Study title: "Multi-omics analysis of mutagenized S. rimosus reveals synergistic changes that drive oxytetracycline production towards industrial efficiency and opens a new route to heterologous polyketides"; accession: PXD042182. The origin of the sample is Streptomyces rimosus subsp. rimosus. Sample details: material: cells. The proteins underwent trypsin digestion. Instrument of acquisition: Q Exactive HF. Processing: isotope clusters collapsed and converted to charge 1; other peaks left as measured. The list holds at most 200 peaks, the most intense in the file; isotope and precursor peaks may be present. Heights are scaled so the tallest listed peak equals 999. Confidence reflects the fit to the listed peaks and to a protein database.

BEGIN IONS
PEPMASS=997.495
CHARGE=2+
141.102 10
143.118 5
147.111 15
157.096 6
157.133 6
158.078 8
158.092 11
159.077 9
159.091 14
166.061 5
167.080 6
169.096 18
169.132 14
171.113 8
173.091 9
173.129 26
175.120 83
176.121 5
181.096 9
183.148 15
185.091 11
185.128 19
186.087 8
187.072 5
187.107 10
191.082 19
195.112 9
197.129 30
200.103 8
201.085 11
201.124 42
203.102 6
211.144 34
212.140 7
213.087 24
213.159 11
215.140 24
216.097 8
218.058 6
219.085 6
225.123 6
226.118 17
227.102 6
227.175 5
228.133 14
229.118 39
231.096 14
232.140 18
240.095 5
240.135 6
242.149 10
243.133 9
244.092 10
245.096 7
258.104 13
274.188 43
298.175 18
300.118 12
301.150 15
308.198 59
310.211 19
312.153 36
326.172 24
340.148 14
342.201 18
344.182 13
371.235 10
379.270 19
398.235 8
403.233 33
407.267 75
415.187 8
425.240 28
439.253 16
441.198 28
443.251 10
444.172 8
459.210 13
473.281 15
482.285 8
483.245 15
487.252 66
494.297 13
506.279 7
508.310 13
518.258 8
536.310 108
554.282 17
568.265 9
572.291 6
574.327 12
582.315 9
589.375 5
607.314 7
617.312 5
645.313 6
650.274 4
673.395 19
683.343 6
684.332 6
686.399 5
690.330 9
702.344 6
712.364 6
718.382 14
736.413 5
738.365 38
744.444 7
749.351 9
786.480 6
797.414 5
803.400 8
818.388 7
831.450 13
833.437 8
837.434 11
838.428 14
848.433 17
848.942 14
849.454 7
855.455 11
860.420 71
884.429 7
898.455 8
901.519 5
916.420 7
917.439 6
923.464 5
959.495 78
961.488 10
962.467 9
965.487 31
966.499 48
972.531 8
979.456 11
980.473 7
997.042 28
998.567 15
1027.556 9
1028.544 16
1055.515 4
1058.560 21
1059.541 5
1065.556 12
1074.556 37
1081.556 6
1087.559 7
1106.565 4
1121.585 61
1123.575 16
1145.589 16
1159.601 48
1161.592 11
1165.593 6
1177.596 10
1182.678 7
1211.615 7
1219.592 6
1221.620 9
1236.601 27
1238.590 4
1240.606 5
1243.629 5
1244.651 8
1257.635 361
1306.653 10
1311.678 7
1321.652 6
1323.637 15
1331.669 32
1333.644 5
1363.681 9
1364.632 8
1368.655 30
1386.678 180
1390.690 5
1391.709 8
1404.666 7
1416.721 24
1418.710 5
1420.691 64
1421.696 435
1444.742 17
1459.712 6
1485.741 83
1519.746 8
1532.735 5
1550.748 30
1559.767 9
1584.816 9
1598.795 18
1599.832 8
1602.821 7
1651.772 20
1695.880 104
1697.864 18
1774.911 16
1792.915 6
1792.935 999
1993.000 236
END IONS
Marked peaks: 175.120 [y1]; 371.235 [y3]; 744.444 [y6]; 1074.556 [y10]; 1145.589 [y11]; 1331.669 [y12]; 1444.742 [y13]; 1602.821 [y15]; 158.092 [y1-NH3]; 855.455 [y7-H2O]; 1584.816 [y15-H2O]; 181.096 [b2-CH4SO]; 645.313 [b6-H2O]; 965.487 [prec-CH4SO²⁺]; 159.091 [imm W]; 176.121 [y1 M+1]
Possible sequences:
- M[Oxidation]PFGTIWASGGEPYIVPR [70%]
Observed mass: 1992.975 Da